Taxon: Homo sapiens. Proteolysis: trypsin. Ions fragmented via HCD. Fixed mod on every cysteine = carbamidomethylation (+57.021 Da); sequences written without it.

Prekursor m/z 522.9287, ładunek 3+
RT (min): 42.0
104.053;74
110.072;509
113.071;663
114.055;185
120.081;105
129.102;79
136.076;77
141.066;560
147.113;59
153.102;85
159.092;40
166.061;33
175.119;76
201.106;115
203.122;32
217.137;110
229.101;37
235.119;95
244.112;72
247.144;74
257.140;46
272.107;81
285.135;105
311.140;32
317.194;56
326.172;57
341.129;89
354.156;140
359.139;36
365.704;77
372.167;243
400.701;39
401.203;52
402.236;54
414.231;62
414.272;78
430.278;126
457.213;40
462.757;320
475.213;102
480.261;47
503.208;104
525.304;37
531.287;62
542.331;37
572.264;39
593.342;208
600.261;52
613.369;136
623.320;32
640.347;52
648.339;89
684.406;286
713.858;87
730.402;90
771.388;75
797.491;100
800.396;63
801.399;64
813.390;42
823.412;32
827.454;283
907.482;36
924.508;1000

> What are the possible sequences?
#1 [+43.0058]-PMSFHPPHYLAAR (99%)

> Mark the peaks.
104.053 imm(M); 110.072 imm(H); 113.071 a1; 120.081 imm(F); 136.076 imm(Y); 141.066 b1; 175.119 y1; 235.119 HP internal; 244.112 a2; 257.140 FH-CO internal; 272.107 b2; 285.135 FH internal; 317.194 y3; 341.129 b3-H2O; 354.156 SFH-H2O internal; 359.139 b3; 365.704 y6++; 372.167 SFH internal; 414.231 y7++; 430.278 y4; 462.757 y8++; 503.208 MSFH internal; 531.287 y9++; 593.342 y5; 648.339 y11++; 713.858 y12++; 730.402 y6; 827.454 y7; 907.482 y8-NH3; 924.508 y8

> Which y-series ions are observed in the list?
y1, y3, y4, y5, y6, y7, y8, y9, y11 and y12.